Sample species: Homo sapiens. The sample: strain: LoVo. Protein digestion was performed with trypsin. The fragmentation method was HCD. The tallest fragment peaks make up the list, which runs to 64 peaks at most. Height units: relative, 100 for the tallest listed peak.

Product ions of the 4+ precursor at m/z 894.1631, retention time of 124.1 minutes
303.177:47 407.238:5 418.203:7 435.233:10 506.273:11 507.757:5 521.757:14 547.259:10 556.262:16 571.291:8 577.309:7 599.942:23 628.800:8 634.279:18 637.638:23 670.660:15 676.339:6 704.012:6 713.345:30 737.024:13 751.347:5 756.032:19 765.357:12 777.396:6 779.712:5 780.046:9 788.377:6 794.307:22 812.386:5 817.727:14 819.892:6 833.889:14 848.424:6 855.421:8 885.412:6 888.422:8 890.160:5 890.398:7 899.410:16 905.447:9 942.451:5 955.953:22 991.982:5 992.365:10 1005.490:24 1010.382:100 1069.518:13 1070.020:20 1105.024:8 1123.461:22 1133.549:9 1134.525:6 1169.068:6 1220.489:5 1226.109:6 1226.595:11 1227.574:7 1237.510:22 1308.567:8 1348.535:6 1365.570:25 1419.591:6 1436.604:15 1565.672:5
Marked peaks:
303.177  y2 +QR
418.203  y3 +D
634.279  y5 +SE
794.307  y6 +C(cam)
1010.382  y8 +DT
1123.461  y9 +I
1237.510  y10 +N
1365.570  y12 +GA
1436.604  y13 +A
890.398  y23+++
435.233  b4
506.273  b5 +A
577.309  b6 +A
848.424  b9 +AEA
905.447  b10 +G
521.757  b11++ +H
571.291  b12++ +V
628.800  b13++ +D
765.357  b15++ +IC(cam)
833.889  b16++ +H
556.262  b16+++
899.410  b17++ +M
599.942  b17+++
955.953  b18++ +L
637.638  b18+++
1005.490  b19++ +V
670.660  b19+++
1069.518  b20++ +Q
713.345  b20+++
1105.024  b21++ +A
737.024  b21+++
1133.549  b22++ +G
756.032  b22+++
1169.068  b23++ +A
779.712  b23+++
817.727  b24+++ +N
855.421  b25+++ +I
992.365  y8-H2O
1220.489  y10-NH3
1348.535  y12-NH3
1419.591  y13-NH3
676.339  b14-H2O++
407.238  a4
780.046  b23+++ isotope
1070.020  b20++ isotope
Plausible peptides: {"SPLHAAAEAGHVDIC(cam)HMLVQAGANIDTC(cam)SEDQR": "99%"}
Formula: C146H233N47O52S3
Error: +1.1 ppm
Share of listed intensity explained: 85%
Bond coverage: 23 of 32
Source protein: Histone-lysine N-methyltransferase EHMT1 (EHMT1, Q9H9B1)